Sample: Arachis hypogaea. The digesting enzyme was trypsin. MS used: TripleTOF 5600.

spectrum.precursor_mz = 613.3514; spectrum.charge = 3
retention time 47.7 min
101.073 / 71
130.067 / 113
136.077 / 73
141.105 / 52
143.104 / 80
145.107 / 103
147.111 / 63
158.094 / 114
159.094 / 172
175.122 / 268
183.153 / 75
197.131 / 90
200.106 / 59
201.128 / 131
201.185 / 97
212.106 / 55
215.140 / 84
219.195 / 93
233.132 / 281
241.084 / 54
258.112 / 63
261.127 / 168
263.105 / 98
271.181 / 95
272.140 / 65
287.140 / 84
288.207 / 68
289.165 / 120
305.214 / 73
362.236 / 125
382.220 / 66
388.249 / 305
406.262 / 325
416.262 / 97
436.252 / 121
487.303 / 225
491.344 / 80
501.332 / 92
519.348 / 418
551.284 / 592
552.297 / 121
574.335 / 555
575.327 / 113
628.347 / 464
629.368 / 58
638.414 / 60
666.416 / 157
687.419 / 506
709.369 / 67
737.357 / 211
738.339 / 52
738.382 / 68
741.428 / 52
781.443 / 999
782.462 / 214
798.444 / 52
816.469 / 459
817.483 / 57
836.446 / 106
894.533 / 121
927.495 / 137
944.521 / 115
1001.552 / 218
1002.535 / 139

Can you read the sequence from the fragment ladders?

For the precursor at m/z 613.3514 in charge state 3+, the neutral mass is 1837.032 Da.

y series, read from the C-terminus, starting from water plus a proton (19.018):
y1 175.122: +156.104 = R
y2 288.207: +113.085 = L/I
y3 416.262: +128.055 = Q
y4 487.303: +71.041 = A
y5 574.335: +87.032 = S
y6 687.419: +113.084 = L/I
y7 816.469: +129.050 = E
y8 944.521: +128.052 = Q
From the end of the y ladder to the whole peptide (MH+): 893.52 = unidentified residues

b series, N-terminal residue first, counted from a proton (1.007):
b1 406.262: +405.255 = T with the terminal +304.21
b2 519.348: +113.086 = L/I
b3 666.416: +147.068 = F
b4 781.443: +115.027 = D
b5 894.533: +113.090 = L/I

Matched to [+304.2054]-TLFDLQEISAQIR, 1837.025 Da calc. The masses do not tell L from I, so that choice is not read from the ladders.

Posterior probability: 0.99
Ion assignments:
175.122 y1
288.207 y2
416.262 y3
487.303 y4
574.335 y5
687.419 y6
816.469 y7
944.521 y8
406.262 b1
519.348 b2
666.416 b3
781.443 b4
894.533 b5
158.094 y1-NH3
271.181 y2-NH3
798.444 y7-H2O
927.495 y8-NH3
501.332 b2-H2O
491.344 a2
638.414 a3
200.106 internal AQ
258.112 internal QE
263.105 internal FD
305.214 tag ion